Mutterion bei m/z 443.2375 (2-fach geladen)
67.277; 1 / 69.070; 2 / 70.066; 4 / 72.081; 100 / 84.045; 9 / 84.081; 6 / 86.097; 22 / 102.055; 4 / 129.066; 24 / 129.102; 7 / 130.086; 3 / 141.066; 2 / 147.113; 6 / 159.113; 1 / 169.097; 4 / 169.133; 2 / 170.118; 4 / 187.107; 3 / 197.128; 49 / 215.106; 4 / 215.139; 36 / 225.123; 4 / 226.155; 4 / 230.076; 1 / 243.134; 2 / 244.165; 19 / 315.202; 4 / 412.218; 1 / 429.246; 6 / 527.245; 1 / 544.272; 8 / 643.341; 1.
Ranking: {"EIVDNAPK": "99%"}
Modifications: none; Calculated mass: 884.4603 Da; Precursor error: +0.1 ppm; Backbone bonds with an ion: 6 of 7; Order not fixed by the main ion series: E1-I2
Peaks accounted for: [(147.113, "y1"), (244.165, "y2"), (315.202, "y3"), (429.246, "y4"), (544.272, "y5"), (643.341, "y6"), (243.134, "b2"), (129.102, "y1-H2O"), (130.086, "y1-NH3"), (226.155, "y2-H2O"), (412.218, "y4-NH3"), (527.245, "y5-NH3"), (225.123, "b2-H2O"), (102.055, "a1"), (215.139, "a2"), (169.097, "internal AP"), (230.076, "internal DN"), (70.066, "Imm-P"), (72.081, "Imm-V"), (84.045, "Imm-E-H2O"), (84.081, "Imm-K-NH3"), (86.097, "Imm-L/I")]

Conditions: In terms of species, the sample is from Priestia megaterium NBRC 15308 = ATCC 14581. The sample: strain: NBRC 15308 (ATCC 14581). The proteins underwent trypsin digestion. Acquisition instrument: Q Exactive.